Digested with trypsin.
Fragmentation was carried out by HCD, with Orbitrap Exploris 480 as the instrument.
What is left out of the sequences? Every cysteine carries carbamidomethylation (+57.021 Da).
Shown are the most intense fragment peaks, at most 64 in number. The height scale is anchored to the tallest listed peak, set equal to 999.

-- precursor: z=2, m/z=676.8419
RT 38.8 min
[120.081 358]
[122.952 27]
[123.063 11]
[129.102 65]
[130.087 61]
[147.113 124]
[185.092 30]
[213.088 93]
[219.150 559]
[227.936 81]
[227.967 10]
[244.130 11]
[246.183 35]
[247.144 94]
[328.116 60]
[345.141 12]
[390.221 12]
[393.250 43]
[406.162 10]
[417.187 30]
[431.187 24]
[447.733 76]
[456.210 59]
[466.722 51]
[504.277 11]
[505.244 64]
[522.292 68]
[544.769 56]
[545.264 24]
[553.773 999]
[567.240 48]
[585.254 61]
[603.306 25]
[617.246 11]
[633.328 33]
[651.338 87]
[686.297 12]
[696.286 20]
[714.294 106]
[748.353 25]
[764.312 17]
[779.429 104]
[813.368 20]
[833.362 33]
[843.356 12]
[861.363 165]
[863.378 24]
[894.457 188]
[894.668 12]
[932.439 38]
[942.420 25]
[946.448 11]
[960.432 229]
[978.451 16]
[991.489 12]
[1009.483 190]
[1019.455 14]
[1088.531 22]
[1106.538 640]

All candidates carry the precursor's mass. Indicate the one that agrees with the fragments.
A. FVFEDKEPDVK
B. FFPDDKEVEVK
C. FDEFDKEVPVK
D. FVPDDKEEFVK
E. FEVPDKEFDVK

D = FVPDDKEEFVK. b and y ions that find a matching peak: 6 for A, 4 for B, 3 for C, 16 for D and 3 for E.

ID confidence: 99%
Fragment matches: 553.773 y9++ | 1106.538 y9+ | 219.150 a2+ | 120.081 Imm-F | 960.432 b8+ | 1009.483 y8+ | 894.457 y7+ | 147.113 y1+ | 714.294 PDDKEE internal | 779.429 y6+ | 247.144 b2+ | 213.088 PD internal | 651.338 y5+ | 447.733 y7++ | 522.292 y4+ | 129.102 y1-H2O+ | 505.244 y8++ | 130.087 y1-NH3+ | 585.254 PDDKE internal | 328.116 PDD internal | 456.210 PDDK internal | 544.769 y9-H2O++ | 393.250 y3+ | 932.439 a8+ | 246.183 y2+ | 633.328 y5-H2O+ | 185.092 PD-CO internal | 942.420 b8-H2O+ | 603.306 y10++ | 545.264 y9-NH3++ | 1088.531 y9-H2O+ | 390.221 y6++ | 244.130 DK internal | 504.277 y4-H2O+ | 406.162 EEF internal